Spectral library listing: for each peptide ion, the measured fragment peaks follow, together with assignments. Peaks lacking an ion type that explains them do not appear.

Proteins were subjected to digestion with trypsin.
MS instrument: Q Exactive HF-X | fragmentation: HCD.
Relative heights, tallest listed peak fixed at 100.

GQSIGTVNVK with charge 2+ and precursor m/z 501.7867
'101.07','35' <imm Q>
'129.10','100' <y1-H2O>
'130.09','26' <y1-NH3>
'147.11','49' <y1>
'158.09','8' <a2>
'169.06','47' <b2-NH3>
'186.09','63' <b2>
'246.18','13' <y2>
'255.11','34' <b3-H2O>
'256.10','8' <b3-NH3>
'273.12','22' <b3>
'343.20','20' <y3-NH3>
'360.23','20' <y3>
'371.23','11' <int. IGTV>
'560.35','13' <y5>
'599.36','9' <y6-H2O>
'617.37','86' <y6>
'730.46','30' <y7>
'817.49','66' <y8>
Estimated probability: 0.90

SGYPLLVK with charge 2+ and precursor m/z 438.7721
'117.07','5' <a2>
'129.10','11' <y1-H2O>
'130.09','8' <y1-NH3>
'136.08','100' <imm Y>
'145.06','8' <b2>
'147.11','17' <y1>
'246.18','7' <y2>
'285.21','6' <y5²⁺>
'308.13','4' <b3>
'359.27','8' <y3>
'472.36','3' <y4>
'569.41','47' <y5>
'732.47','5' <y6>
'789.49','5' <y7>
Estimated probability: 0.90

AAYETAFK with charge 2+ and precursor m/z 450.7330
'102.06','5' <imm E>
'115.09','69' <a2>
'120.08','100' <imm F>
'129.10','17' <y1-H2O>
'130.09','10' <y1-NH3>
'136.08','90' <imm Y>
'143.08','30' <b2>
'147.12','20' <y1>
'294.18','22' <y2>
'302.14','3' <int. ETA>
'365.22','8' <y3>
'370.69','3' <y6-H2O²⁺>
'376.15','3' <int. YET-H2O>
'379.69','7' <y6²⁺>
'394.17','4' <int. YET>
'415.21','11' <y7²⁺>
'466.27','30' <y4>
'577.30','8' <y5-H2O>
'595.32','28' <y5>
'740.37','3' <y6-H2O>
'758.38','53' <y6>
'829.42','13' <y7>
Estimated probability: 0.99

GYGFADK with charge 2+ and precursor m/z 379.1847
'120.08','52' <imm F>
'129.10','100' <y1-H2O>
'130.09','31' <y1-NH3>
'136.08','68' <imm Y>
'147.11','59' <y1>
'193.10','41' <a2>
'221.09','3' <b2>
'262.14','7' <y2>
'333.18','6' <y3>
'537.27','23' <y5>
Estimated probability: 0.85

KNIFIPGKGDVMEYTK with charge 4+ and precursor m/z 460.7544
'102.06','9' <imm E>
'104.05','15' <imm M>
'120.08','41' <imm F>
'129.10','85' <y1-H2O>
'130.09','35' <y1-NH3>
'136.08','23' <imm Y>
'147.11','100' <y1>
'230.15','5' <y2-H2O>
'243.15','7' <b2>
'248.16','16' <y2>
'283.18','9' <int. PGK>
'338.22','5' <b3-H2O>
'339.21','6' <b3-NH3>
'356.23','15' <b3>
'357.22','7' <b6²⁺>
'375.21','11' <int. NIF>
'408.87','16' <y11³⁺>
'455.23','9' <int. PGKGD>
'475.31','12' <a4>
'485.30','7' <b4-H2O>
'486.28','14' <b4-NH3>
'503.30','66' <b4>
'522.26','8' <y4-H2O>
'535.78','6' <y9²⁺>
'540.27','20' <y4>
'554.30','17' <int. PGKGDV>
'564.29','12' <y10²⁺>
'603.80','6' <y11-H2O²⁺>
'612.81','61' <y11²⁺>
'616.39','12' <b5>
'671.31','10' <y5>
'770.38','9' <y6>
'942.44','15' <y8>
'1127.56','6' <y10>
Estimated probability: 0.99